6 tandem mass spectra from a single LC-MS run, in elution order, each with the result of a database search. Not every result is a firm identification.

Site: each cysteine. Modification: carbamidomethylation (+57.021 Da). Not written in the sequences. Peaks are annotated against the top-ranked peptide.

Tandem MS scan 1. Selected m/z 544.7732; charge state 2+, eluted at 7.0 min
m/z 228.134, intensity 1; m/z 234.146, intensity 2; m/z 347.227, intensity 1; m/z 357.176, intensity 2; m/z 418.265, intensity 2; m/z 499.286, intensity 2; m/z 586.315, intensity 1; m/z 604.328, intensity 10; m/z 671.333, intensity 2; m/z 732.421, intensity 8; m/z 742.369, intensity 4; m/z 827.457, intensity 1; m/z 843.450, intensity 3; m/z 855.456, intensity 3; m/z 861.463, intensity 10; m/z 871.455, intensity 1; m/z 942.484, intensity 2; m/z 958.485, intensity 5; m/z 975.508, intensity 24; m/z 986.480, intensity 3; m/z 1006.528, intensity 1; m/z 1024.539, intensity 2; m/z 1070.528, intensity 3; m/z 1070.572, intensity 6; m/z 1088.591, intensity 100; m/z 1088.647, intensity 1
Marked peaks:
- 942.484: y9-NH3
Proposed peptides:
- EAGHTVISM[Oxidation]K | tentative, 60%

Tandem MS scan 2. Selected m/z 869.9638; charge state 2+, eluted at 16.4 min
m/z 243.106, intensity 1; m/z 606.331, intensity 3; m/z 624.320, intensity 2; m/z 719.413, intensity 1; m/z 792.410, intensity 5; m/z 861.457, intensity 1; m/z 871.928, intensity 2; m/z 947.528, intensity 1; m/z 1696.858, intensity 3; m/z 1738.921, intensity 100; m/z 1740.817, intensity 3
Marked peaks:
- 624.320: y6
- 792.410: y8
- 606.331: b5
- 719.413: b6
- 947.528: b8
- 861.457: p-NH3++
- 1738.921: p
Proposed peptides:
- HLNQLLDLPAPGGTHR | fairly confident, 90%
Chemical formula: C76H123N25O22; Share of listed intensity explained: 93%; Stretches of unproven order: H1-L5, D7-L8, P9-A10, P11-R16

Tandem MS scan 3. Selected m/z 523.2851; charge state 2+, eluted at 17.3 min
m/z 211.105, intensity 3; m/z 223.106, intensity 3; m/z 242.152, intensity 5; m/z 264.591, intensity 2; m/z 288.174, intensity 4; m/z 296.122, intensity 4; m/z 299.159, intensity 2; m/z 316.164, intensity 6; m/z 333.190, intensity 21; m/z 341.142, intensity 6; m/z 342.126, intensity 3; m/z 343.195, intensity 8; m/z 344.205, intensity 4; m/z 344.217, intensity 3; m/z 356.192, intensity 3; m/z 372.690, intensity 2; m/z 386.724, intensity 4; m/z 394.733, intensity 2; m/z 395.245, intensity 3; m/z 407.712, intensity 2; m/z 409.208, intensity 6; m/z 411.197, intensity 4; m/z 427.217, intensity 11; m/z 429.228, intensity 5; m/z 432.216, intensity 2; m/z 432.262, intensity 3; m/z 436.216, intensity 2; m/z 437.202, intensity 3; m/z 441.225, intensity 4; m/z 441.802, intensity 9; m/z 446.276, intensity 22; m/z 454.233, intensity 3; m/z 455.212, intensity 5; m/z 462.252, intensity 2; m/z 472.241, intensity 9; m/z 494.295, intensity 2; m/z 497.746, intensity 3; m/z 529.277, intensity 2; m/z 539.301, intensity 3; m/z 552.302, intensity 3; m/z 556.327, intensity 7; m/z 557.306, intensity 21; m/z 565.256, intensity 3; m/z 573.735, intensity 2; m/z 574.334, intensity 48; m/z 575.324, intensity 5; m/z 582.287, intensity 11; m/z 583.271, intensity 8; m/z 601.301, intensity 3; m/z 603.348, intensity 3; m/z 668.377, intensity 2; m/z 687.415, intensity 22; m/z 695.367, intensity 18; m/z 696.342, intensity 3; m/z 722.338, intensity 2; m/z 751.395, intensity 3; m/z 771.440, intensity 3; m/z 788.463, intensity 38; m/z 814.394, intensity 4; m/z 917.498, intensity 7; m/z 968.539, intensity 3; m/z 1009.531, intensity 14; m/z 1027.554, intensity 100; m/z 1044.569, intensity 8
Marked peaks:
- 333.190: y2
- 446.276: y3
- 574.334: y4
- 687.415: y5
- 344.217: y5++
- 788.463: y6
- 394.733: y6++
- 917.498: y7
- 472.241: b4
- 316.164: y2-NH3
- 557.306: y4-NH3
- 771.440: y6-NH3
- 341.142: b3-H2O
- 342.126: b3-NH3
- 454.233: b4-H2O
- 455.212: b4-NH3
- 582.287: b5-H2O
- 583.271: b5-NH3
- 695.367: b6-H2O
- 343.195: int(TIQ)
Proposed peptides:
- QETIQLWK | confident, 99%
Chemical formula: C48H76N12O14; Share of listed intensity explained: 50%; Stretches of unproven order: W7-K8

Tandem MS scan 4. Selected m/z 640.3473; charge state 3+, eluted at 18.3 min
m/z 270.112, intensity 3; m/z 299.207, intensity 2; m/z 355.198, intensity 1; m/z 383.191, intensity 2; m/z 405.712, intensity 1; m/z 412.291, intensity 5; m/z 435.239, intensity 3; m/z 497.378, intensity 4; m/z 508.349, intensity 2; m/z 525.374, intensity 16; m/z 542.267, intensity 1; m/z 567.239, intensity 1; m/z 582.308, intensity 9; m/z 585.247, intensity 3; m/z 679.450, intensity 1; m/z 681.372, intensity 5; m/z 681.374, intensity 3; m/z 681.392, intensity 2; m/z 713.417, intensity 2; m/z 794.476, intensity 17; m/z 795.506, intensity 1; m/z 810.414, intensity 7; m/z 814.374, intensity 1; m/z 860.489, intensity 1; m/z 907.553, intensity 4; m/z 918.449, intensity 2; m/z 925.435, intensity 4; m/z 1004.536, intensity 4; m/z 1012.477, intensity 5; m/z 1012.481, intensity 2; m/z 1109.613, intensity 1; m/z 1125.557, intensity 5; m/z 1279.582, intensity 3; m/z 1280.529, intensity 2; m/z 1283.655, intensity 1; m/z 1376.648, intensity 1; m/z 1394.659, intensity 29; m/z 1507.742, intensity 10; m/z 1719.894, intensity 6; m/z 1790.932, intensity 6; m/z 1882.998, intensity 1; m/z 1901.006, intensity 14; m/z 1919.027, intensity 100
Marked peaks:
- 435.239: y3
- 582.308: y4
- 681.374: y5
- 810.414: y6
- 405.712: y6++
- 925.435: y7
- 1012.477: y8
- 1125.557: y9
- 1394.659: y12
- 1507.742: y13
- 1719.894: y15
- 1790.932: y16
- 299.207: b3
- 412.291: b4
- 525.374: b5
- 679.450: b7
- 794.476: b8
- 907.553: b9
- 1109.613: b11
- 1376.648: y12-H2O
- 508.349: b5-NH3
- 497.378: a5
- 1919.027: p
- 383.191: int(LPGD)
- 585.247: int(PGDLSD)
Proposed peptides:
- KAVLLPGDLSDEVFCKK | confident, 99%
Chemical formula: C86H143N21O26S; Share of listed intensity explained: 84%; Stretches of unproven order: P6-G7, C15-K17

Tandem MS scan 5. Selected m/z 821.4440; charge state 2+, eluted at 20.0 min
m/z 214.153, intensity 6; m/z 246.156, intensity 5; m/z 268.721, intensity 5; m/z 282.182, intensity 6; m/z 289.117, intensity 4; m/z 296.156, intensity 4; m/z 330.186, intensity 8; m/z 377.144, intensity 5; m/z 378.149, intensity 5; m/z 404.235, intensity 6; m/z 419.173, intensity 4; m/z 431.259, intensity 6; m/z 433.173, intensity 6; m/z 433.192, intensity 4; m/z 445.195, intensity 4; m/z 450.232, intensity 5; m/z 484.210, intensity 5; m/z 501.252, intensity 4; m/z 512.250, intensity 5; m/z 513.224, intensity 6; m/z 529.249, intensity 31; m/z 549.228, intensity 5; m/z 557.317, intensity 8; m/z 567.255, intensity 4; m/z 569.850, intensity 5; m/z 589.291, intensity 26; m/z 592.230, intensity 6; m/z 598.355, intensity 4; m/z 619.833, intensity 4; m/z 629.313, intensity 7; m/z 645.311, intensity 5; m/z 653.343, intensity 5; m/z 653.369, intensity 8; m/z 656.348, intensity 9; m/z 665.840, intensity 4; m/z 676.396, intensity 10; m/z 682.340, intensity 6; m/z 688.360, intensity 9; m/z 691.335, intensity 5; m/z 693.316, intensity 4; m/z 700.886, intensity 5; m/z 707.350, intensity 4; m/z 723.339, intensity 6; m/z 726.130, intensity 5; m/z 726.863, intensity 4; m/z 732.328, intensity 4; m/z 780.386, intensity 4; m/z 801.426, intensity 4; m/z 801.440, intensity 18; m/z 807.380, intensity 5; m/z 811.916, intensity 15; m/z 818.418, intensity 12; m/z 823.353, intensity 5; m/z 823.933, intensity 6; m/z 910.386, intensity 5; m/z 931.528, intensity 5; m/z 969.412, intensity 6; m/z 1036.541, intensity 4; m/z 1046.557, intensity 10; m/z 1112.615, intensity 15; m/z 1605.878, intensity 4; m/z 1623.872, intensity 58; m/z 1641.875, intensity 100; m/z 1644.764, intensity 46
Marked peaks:
- 246.156: y2
- 589.291: y5
- 688.360: y6
- 801.440: y7
- 1112.615: y10
- 700.886: y13++
- 512.250: b5-H2O
- 513.224: b5-NH3
- 214.153: a2
- 1641.875: p
Proposed peptides:
- QISSNPTLLVDIDAR | fairly confident, 90%
Chemical formula: C70H120N20O25; Share of listed intensity explained: 32%; Stretches of unproven order: Q1-I2, S3-N5, P6-L8, D11-D13, A14-R15

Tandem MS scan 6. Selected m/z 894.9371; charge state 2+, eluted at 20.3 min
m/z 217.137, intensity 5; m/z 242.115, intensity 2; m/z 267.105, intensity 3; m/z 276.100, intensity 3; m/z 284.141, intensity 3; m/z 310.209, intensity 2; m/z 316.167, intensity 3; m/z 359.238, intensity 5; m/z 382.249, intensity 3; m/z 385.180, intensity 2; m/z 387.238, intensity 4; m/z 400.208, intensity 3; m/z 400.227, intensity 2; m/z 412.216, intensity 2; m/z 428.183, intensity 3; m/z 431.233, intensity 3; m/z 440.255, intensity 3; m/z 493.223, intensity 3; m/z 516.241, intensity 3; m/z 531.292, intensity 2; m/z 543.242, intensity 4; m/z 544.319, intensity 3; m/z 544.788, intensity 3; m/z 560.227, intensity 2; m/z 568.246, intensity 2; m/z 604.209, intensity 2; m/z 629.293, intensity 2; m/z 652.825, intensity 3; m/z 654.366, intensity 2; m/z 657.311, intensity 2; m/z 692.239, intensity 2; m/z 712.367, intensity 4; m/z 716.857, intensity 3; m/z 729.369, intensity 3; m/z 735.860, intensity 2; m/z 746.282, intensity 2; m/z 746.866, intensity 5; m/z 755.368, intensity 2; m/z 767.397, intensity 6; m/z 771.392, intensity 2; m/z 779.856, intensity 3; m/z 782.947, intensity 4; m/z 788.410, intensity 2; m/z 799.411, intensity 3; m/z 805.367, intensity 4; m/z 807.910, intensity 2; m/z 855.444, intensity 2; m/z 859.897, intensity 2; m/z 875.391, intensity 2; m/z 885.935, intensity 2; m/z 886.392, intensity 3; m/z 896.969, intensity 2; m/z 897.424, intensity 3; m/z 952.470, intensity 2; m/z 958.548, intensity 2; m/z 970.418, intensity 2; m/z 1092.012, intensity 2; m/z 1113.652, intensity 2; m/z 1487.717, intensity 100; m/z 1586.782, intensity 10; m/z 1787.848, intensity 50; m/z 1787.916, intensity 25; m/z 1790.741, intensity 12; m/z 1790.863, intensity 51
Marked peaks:
- 359.238: y3
- 767.397: y7
- 1487.717: y13
- 1586.782: y14
- 875.391: b8
- 897.424: y8-NH3
- 735.860: y13-NH3++
- 284.141: b3-H2O
- 885.935: p-H2O++
- 310.209: int(VPL)
Proposed peptides:
- AMVPLSEM[Oxidation]FGYSTAIR | fairly confident, 90%
Chemical formula: C79H125N19O24S2; Share of listed intensity explained: 33%; Stretches of unproven order: A1-M2, P4-M8, G10-T13, A14-R16

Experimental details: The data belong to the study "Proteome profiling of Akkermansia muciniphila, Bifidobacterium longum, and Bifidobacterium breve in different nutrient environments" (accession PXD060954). Organism of origin: Akkermansia muciniphila ATCC BAA-835. Recorded for this sample: strain: ATCC BAA-835; treatment: monoculture; medium: BHI base medium; material: cell pellet; time: 24 h. The protein sample was treated with trypsin for digestion. The instrument was timsTOF Pro.